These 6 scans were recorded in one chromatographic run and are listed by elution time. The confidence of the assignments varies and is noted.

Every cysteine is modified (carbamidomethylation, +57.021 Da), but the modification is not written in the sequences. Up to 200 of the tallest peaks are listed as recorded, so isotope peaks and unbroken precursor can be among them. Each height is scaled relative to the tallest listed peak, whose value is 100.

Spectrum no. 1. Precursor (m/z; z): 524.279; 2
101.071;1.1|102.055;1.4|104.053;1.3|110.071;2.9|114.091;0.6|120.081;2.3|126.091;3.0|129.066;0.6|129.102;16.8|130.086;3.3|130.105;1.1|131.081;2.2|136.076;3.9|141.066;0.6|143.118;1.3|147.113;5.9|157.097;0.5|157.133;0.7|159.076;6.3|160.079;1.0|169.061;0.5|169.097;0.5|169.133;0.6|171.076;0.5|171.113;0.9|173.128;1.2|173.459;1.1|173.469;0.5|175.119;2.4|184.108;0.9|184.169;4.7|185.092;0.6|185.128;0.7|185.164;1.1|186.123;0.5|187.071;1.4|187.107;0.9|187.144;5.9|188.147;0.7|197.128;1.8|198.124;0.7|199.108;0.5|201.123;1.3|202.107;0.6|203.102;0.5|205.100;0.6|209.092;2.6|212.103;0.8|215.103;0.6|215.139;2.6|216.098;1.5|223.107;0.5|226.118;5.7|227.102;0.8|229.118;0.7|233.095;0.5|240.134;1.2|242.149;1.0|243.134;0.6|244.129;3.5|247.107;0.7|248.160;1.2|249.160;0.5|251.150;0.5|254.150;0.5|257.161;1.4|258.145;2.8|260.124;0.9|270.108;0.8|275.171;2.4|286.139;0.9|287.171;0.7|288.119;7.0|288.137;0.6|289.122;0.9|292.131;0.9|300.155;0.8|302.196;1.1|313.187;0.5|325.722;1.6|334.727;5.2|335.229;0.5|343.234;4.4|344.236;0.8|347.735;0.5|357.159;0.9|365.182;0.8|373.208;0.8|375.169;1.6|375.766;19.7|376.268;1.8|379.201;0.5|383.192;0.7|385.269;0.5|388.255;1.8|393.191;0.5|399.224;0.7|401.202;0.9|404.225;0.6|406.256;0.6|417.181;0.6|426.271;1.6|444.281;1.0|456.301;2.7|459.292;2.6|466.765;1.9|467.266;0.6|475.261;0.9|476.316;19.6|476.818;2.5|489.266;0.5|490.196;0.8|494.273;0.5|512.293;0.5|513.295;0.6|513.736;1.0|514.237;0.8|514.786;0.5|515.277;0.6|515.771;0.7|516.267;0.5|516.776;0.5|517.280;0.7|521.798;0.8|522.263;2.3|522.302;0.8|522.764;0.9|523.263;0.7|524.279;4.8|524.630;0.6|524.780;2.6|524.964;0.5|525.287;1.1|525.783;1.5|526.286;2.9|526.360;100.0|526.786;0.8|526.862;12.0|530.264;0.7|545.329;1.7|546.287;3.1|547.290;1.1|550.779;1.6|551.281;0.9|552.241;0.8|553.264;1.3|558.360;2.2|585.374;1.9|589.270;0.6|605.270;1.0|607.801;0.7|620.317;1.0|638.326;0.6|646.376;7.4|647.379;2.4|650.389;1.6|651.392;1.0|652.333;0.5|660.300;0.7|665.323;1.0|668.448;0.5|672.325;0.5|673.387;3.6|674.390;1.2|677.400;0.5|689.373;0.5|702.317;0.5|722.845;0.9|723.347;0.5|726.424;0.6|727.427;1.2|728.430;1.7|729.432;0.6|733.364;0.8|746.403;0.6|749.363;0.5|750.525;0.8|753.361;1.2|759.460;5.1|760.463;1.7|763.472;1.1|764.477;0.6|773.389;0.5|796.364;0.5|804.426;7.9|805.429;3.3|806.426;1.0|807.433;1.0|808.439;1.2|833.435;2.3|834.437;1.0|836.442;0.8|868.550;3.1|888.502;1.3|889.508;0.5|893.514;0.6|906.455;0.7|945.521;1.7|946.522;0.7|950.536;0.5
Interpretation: DKMDVALQK (90%)
PTMs: none | Molecular formula: C44H78N12O15S | Calculated monoisotopic mass: 1046.5430 Da | Explained intensity: 20% | Bond coverage: 8 of 8 | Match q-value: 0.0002
Annotated peaks:
  101.071 immonium Q
  104.053 immonium M
  129.102 y1-H2O+
  130.086 y1-NH3+
  130.105 y1-H2O+ isotope
  147.113 y1+
  226.118 b2-H2O+
  227.102 b2-NH3+
  244.129 b2+
  257.161 y2-H2O+
  258.145 y2-NH3+
  275.171 y2+
  357.159 b3-H2O+
  375.169 b3+
  388.255 y3+
  459.292 y4+
  466.765 y8++
  467.266 y8++ isotope
  490.196 b4+
  515.277 precursor-H2O++
  524.279 precursor++
  524.780 precursor++ isotope
  525.287 precursor++ 2nd isotope
  558.360 y5+
  589.270 b5+
  660.300 b6+
  673.387 y6+
  674.390 y6+ isotope
  773.389 b7+
  804.426 y7+
  805.429 y7+ isotope
  806.426 y7+ 2nd isotope
  807.433 y7+ 3rd isotope

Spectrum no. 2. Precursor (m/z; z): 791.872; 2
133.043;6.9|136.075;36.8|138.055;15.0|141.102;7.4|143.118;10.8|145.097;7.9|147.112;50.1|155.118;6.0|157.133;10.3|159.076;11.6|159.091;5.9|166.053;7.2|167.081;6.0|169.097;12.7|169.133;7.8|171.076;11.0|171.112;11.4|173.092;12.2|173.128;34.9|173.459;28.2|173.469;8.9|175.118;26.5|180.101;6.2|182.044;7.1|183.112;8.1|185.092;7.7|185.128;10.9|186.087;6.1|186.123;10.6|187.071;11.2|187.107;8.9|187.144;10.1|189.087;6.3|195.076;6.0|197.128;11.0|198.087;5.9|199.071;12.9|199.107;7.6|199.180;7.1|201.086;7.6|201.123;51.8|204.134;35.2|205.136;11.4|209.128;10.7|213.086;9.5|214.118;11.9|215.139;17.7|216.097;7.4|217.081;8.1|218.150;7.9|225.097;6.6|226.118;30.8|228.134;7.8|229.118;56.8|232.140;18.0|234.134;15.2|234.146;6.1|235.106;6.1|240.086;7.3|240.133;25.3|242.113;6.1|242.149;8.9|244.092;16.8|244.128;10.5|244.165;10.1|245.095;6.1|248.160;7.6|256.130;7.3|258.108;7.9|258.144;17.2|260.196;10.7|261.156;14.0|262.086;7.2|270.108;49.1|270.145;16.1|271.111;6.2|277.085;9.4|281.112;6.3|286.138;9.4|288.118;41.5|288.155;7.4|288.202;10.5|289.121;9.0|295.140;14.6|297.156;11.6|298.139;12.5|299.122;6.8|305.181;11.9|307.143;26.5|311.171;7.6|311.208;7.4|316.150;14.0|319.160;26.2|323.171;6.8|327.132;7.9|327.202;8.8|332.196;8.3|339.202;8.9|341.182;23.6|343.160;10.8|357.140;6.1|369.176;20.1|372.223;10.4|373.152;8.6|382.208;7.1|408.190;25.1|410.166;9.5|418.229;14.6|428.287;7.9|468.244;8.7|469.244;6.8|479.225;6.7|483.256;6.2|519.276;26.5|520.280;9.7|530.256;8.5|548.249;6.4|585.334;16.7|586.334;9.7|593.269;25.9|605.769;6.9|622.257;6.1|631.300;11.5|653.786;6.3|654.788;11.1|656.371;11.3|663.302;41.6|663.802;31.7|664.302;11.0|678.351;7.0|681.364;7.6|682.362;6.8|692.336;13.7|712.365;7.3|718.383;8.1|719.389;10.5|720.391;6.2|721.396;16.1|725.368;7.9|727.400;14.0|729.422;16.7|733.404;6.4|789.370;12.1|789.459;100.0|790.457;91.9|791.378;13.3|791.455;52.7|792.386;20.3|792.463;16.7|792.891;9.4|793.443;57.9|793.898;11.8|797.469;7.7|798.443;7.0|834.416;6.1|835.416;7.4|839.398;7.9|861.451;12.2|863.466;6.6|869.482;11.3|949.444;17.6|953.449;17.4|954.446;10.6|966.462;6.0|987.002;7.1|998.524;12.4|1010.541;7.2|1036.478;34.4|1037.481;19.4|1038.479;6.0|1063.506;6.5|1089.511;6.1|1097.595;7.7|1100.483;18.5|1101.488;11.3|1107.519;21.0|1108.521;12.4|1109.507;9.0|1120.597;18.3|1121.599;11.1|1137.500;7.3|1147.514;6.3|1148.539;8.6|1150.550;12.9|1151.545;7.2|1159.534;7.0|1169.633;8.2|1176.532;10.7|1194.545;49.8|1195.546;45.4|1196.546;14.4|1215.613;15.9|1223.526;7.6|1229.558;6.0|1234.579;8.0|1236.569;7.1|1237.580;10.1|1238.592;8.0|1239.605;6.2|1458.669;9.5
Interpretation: no reliable match

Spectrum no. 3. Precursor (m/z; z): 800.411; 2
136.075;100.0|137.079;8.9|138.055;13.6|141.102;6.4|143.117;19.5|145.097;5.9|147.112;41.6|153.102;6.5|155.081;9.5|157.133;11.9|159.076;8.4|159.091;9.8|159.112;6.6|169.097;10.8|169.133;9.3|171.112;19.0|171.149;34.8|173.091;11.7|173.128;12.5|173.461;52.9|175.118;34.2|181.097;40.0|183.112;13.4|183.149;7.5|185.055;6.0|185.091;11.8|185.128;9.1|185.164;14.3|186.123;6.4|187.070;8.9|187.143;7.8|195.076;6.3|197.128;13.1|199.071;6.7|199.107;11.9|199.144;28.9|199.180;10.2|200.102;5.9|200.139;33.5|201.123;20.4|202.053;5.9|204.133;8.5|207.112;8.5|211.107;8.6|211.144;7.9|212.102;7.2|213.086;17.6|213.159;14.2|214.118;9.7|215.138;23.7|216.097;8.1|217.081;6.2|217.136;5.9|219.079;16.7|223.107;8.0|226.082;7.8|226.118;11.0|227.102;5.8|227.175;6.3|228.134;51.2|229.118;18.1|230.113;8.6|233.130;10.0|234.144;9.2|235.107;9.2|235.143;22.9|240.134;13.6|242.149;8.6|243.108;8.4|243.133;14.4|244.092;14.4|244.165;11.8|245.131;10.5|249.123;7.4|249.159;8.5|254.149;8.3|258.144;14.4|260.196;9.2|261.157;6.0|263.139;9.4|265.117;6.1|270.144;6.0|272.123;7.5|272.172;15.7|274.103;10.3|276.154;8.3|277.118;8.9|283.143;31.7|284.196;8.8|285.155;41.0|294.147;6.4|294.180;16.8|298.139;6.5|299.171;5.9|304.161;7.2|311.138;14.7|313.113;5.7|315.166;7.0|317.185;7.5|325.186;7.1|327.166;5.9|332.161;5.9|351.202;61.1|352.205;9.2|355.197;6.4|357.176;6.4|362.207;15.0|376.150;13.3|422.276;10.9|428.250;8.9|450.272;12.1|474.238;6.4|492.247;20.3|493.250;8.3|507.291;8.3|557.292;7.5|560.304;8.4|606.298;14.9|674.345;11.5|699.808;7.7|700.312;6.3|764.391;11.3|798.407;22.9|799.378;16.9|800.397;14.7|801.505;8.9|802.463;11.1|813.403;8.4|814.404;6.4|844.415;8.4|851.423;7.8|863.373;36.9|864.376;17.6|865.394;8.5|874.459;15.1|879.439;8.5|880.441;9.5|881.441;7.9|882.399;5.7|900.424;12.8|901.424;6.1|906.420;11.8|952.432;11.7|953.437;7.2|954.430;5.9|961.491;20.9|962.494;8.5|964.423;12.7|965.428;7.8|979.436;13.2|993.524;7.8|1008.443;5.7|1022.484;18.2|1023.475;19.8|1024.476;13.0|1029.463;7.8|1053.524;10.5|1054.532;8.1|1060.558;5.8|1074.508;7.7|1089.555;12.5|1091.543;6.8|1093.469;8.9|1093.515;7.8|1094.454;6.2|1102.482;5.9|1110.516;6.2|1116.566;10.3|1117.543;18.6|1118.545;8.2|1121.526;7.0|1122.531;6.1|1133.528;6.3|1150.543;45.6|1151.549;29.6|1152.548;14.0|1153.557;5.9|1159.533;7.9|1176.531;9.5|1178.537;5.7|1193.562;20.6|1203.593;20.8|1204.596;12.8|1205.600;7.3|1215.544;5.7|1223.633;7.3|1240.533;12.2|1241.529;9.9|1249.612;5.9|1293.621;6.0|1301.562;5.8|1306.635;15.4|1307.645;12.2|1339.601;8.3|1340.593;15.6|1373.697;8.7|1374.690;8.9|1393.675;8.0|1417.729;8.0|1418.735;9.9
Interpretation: unassigned

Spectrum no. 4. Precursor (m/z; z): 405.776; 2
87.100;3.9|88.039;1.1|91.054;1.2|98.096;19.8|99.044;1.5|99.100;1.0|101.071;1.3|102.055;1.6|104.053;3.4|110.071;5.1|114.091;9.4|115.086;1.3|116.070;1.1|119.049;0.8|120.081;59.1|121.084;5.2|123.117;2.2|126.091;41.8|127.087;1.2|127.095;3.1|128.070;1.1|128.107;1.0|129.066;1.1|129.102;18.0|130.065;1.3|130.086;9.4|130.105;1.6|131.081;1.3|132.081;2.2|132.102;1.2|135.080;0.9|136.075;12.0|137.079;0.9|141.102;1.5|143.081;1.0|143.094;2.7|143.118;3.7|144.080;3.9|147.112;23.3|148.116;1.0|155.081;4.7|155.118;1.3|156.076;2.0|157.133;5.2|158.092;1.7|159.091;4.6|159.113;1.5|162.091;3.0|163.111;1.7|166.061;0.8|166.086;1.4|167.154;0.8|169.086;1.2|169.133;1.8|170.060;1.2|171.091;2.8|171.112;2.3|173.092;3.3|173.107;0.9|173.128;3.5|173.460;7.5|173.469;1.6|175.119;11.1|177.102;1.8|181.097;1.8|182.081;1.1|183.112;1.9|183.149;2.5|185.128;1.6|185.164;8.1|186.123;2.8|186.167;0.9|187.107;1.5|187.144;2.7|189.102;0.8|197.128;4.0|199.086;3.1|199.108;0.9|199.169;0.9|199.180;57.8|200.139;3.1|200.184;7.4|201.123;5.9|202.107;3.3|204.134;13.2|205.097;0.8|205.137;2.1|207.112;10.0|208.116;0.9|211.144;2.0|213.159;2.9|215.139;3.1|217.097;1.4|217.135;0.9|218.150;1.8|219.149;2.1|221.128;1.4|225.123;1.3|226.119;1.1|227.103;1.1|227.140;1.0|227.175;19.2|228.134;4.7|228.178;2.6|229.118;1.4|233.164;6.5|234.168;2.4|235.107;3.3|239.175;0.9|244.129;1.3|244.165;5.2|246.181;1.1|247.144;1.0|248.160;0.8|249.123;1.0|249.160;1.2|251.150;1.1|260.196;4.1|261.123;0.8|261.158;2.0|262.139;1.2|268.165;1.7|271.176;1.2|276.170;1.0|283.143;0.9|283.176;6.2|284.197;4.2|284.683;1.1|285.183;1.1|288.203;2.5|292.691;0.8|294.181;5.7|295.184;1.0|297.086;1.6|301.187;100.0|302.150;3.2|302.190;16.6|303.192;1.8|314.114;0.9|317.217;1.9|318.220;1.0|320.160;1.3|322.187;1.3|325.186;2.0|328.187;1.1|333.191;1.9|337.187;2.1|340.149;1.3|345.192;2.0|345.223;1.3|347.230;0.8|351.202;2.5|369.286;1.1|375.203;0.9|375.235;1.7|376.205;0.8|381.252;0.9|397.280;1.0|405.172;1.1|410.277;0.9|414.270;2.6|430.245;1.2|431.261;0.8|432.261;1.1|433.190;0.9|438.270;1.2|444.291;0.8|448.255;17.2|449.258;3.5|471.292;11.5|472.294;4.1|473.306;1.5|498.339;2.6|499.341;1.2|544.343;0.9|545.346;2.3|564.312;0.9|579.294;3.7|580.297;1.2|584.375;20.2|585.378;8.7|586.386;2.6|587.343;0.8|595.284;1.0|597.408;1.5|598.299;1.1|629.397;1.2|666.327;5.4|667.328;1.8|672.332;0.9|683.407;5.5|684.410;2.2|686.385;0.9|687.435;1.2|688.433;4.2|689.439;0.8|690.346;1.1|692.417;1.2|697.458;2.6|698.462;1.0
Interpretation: LLIGIPGK (50%); alternatively ILLGLPGK (50%)
Mass alone cannot separate the I and L versions.
Annotated peaks for the leading candidate:
  129.102 y1-H2O+
  130.086 y1-NH3+
  130.105 y1-H2O+ isotope
  147.112 y1+
  148.116 y1+ isotope
  186.123 y2-H2O+
  187.107 y2-NH3+
  199.180 a2+
  200.184 a2+ isotope
  204.134 y2+
  205.137 y2+ isotope
  227.175 b2+
  228.178 b2+ isotope
  268.165 int GIP
  283.176 y3-H2O+
  284.197 int LIG
  292.691 y6++
  301.187 y3+
  302.190 y3+ isotope
  303.192 y3+ 2nd isotope
  325.186 int GIPG
  369.286 a4+
  381.252 int IGIP
  397.280 b4+
  414.270 y4+
  471.292 y5+
  472.294 y5+ isotope
  584.375 y6+
  585.378 y6+ isotope
  586.386 y6+ 2nd isotope
  697.458 y7+
  698.462 y7+ isotope

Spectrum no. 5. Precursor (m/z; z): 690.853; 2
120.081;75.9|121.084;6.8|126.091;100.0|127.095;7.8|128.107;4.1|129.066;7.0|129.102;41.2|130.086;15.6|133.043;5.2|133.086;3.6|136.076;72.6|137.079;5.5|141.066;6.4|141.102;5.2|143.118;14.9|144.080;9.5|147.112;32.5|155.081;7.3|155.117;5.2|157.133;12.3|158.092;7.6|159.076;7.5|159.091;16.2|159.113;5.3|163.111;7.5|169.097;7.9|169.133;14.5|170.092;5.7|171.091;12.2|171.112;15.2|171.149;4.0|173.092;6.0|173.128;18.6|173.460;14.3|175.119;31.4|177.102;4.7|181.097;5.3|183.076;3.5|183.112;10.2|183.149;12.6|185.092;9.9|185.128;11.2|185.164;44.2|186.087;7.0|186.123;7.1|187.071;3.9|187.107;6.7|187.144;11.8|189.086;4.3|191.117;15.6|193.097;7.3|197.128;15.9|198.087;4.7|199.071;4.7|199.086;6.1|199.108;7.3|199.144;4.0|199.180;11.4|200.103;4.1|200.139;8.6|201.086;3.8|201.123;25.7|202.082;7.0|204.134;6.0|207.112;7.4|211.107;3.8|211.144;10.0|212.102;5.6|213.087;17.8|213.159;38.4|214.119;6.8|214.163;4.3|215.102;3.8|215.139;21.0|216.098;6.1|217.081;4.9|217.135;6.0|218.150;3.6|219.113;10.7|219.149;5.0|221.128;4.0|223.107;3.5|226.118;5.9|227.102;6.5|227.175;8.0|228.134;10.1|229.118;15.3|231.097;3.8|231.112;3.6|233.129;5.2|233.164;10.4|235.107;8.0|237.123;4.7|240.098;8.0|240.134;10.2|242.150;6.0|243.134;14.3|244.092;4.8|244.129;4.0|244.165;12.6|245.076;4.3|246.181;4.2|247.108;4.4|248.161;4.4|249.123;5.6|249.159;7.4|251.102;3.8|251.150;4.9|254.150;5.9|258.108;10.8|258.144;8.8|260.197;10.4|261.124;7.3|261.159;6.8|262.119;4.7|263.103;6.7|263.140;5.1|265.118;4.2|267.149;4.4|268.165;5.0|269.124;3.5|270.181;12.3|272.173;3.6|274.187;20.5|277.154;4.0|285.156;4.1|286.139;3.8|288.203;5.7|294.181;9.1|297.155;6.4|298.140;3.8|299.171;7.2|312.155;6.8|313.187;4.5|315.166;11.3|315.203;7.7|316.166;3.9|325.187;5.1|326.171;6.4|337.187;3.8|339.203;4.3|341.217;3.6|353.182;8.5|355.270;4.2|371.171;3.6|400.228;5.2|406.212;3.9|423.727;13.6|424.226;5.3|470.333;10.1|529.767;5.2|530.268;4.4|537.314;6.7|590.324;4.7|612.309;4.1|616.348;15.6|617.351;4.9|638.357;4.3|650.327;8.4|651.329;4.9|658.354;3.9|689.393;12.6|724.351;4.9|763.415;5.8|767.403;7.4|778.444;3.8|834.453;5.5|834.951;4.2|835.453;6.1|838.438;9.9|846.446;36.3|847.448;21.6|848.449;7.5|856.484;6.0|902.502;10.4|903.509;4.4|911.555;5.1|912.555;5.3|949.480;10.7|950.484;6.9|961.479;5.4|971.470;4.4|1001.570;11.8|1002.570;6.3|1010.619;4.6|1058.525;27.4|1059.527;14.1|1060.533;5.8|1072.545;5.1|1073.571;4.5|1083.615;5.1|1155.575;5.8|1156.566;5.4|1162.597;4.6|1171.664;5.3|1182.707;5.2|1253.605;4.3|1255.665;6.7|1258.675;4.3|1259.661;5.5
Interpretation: AFGGVDAFPLCVK (75%)
Annotated peaks:
  120.081 immonium F
  121.084 immonium F isotope
  129.102 y1-H2O+
  130.086 y1-NH3+
  133.043 immonium C(cam)
  147.112 y1+
  191.117 a2+
  219.113 b2+
  246.181 y2+
  406.212 y3+
  616.348 y5+
  617.351 y5+ isotope
  763.415 y6+
  834.453 y7+
  949.480 y8+
  950.484 y8+ isotope
  1162.597 y11+

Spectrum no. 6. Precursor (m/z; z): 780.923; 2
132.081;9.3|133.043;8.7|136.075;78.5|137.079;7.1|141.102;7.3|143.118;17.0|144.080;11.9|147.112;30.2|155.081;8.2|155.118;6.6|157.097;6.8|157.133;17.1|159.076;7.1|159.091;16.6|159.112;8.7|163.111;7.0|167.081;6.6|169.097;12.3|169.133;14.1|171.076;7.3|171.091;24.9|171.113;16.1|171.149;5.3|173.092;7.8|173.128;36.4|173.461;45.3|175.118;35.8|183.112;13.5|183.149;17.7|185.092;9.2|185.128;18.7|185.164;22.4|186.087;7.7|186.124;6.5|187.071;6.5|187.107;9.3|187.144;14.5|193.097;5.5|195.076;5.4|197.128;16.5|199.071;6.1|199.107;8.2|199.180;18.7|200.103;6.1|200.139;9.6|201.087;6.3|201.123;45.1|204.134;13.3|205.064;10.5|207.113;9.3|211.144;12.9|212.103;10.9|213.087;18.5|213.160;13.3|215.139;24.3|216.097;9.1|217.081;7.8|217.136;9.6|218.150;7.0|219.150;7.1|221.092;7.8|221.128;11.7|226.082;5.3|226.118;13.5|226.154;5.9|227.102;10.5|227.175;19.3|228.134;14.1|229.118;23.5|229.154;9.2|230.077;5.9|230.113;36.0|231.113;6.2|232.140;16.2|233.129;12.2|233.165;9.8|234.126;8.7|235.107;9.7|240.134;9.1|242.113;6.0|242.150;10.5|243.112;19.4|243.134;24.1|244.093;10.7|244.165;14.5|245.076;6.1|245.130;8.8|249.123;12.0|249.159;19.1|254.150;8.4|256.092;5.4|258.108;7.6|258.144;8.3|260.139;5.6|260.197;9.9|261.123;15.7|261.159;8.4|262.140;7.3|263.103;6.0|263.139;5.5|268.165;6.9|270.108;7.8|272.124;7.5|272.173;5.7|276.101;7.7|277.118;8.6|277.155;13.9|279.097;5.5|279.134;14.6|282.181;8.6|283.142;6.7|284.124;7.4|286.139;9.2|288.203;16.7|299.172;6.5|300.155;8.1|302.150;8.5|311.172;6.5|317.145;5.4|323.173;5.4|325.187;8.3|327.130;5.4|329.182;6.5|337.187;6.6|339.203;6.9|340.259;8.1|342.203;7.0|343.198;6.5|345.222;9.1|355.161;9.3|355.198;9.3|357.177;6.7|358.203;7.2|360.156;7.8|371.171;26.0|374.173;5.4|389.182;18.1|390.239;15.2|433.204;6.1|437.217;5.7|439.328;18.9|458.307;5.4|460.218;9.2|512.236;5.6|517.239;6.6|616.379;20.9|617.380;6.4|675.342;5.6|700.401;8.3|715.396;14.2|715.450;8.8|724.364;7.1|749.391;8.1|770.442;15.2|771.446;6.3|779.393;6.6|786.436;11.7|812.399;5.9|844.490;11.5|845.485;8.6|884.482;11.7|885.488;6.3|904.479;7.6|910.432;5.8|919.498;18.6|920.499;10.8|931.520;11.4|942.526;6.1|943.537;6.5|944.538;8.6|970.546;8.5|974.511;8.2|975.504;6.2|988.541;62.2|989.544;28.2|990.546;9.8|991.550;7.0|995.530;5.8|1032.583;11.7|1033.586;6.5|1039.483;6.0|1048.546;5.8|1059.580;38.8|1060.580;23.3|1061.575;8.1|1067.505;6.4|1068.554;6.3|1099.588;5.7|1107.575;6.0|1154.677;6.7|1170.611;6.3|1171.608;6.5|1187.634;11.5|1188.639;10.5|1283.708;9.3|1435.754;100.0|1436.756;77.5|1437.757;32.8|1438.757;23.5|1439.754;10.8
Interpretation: unknown

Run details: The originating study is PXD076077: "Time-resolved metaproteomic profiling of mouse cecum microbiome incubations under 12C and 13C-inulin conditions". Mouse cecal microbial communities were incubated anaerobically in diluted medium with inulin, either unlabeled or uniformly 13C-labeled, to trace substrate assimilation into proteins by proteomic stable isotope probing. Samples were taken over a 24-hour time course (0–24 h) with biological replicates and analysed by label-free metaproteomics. Proteolysis: trypsin. Mass spectrometer Orbitrap Fusion, fragmentation HCD.